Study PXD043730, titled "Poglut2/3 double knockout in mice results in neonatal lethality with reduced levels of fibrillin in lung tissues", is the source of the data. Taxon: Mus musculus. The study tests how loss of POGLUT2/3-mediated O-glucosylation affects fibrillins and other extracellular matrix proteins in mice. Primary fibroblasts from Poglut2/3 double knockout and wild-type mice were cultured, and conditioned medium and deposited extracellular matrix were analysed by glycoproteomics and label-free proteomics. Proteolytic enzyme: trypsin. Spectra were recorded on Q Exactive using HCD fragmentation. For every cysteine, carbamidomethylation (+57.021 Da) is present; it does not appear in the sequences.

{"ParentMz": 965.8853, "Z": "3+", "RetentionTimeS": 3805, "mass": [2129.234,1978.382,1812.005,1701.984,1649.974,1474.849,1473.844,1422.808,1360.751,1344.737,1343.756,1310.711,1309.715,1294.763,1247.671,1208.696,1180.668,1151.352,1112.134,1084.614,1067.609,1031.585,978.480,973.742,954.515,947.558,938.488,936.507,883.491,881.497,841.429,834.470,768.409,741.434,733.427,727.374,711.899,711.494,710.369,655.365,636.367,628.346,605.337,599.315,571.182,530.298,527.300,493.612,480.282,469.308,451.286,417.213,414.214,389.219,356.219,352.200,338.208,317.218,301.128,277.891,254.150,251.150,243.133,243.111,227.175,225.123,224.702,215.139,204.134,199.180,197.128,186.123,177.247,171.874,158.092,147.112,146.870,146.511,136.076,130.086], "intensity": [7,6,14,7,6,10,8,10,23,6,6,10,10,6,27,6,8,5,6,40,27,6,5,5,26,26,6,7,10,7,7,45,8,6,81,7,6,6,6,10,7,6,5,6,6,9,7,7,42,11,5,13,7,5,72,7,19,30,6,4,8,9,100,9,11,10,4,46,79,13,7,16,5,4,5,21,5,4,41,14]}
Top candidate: ELLIGDKNALQNIILYHLTPGVYIGK
Posterior probability: 99%
Other candidates: none in contention
PTMs: none
Formula: C135H219N33O37
Mass error: +2.5 ppm
Share of listed intensity explained: 84%
Bond coverage: 19 of 25
Precursor neutral mass: 2894.634 Da
Peak labels: 130.086 [y1-NH3], 136.076 [imm(Y)], 147.112 [y1], 186.123 [y2-H2O], 199.180 [internal LL-CO], 204.134 [y2], 215.139 [a2], 225.123 [b2-H2O], 227.175 [internal LL], 243.111 [internal QN], 243.133 [b2], 251.150 [internal HL], 254.150 [internal PGV], 301.128 [internal YH], 317.218 [y3], 338.208 [b3-H2O], 352.200 [internal HLT], 356.219 [b3], 414.214 [internal LYH], 417.213 [internal PGVY], 451.286 [b4-H2O], 469.308 [b4], 480.282 [y4], 527.300 [internal ILYH], 530.298 [internal PGVYI], 636.367 [y6], 655.365 [b12²⁺], 711.899 [b13²⁺], 733.427 [y7], 834.470 [y8], 883.491 [b8], 936.507 [b9-H2O], 947.558 [y9], 954.515 [b9], 1031.585 [b18²⁺], 1067.609 [b10], 1084.614 [y10], 1208.696 [b22²⁺], 1247.671 [y11], 1309.715 [b12], 1310.711 [b12 isotope], 1343.756 [y12-NH3], 1360.751 [y12], 1422.808 [b13], 1473.844 [y13], 1474.849 [y13 isotope], 1812.005 [b16]